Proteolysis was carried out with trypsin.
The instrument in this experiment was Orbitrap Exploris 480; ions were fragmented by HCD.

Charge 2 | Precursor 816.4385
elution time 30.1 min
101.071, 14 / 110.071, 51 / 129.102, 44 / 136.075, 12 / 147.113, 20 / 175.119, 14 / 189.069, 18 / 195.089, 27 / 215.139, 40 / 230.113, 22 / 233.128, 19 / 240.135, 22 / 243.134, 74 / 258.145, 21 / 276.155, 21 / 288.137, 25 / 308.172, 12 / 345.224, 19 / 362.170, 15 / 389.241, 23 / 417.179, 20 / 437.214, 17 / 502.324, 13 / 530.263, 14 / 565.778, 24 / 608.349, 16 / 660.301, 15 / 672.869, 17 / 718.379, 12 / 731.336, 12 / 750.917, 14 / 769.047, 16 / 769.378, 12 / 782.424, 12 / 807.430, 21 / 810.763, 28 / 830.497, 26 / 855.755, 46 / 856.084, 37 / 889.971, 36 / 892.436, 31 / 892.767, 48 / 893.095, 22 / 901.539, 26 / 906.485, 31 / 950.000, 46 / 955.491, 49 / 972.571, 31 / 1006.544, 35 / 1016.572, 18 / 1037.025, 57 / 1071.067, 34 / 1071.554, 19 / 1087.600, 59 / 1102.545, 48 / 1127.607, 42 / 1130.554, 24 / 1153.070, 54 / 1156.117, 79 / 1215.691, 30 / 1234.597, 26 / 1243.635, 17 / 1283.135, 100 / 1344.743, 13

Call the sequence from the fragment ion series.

With a charge of 2+, the precursor at m/z 816.4385 amounts to 1630.862 Da as a neutral molecule.

With water plus a proton (19.018) as the starting point, the y ladder from the C-terminus reads:
y1 147.113: +128.095 = K
y2 276.155: +129.042 = E
y3 389.241: +113.086 = L/I
y4 502.324: +113.083 = L/I
y(n) 830.497: +328.173 = a stretch that the mass alone does not identify
y(n) 901.539: +71.042 = A
y(n) 972.571: +71.032 = A
y(n) 1087.600: +115.029 = D
y(n) 1215.691: +128.091 = K
y(n) 1344.743: +129.052 = E
How far from the last y ion to MH+? 287.13 = a gap that could be M + R, or T + W

b series read N-terminus first; origin at a proton (1.007):
b2 189.069: +188.062 = a gap that could be G + M, or S + T
b3 288.137: +99.068 = V
b4 417.179: +129.042 = E
b6 660.301: +243.122 = a gap that could be D + K, or R + S
b7 731.336: +71.035 = A
b(n) 1130.554: +399.218 = a stretch that the mass alone does not identify
b(n) 1243.635: +113.081 = L/I
What remains between the final b ion and the whole peptide (MH+, less water)? 370.22 = a stretch that the mass alone does not identify

Sequence with mass gaps: [gap 188.062]VEKDAA[gap 328.173]LLEK. Read L as L or I.

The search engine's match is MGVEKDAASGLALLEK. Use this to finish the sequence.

MG weighs 188.062, for the gap of 188.062.
SGLA weighs 328.175, for the gap of 328.173.
Whole peptide: calculated 1630.860 Da, measured 1630.862.

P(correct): 0.99
Identified fragments: 129.102 (y1-H2O), 147.113 (y1), 189.069 (b2), 230.113 (int(AAS)), 258.145 (y2-H2O), 276.155 (y2), 288.137 (b3), 389.241 (y3), 417.179 (b4), 502.324 (y4), 530.263 (b11^2), 565.778 (b12^2), 608.349 (y12^2), 660.301 (b6), 672.869 (y13^2), 731.336 (b7), 750.917 (y15^2), 807.430 (p-H2O^2), 830.497 (y8), 901.539 (y9), 972.571 (y10), 1087.600 (y11), 1130.554 (b12), 1215.691 (y12), 1243.635 (b13), 1344.743 (y13)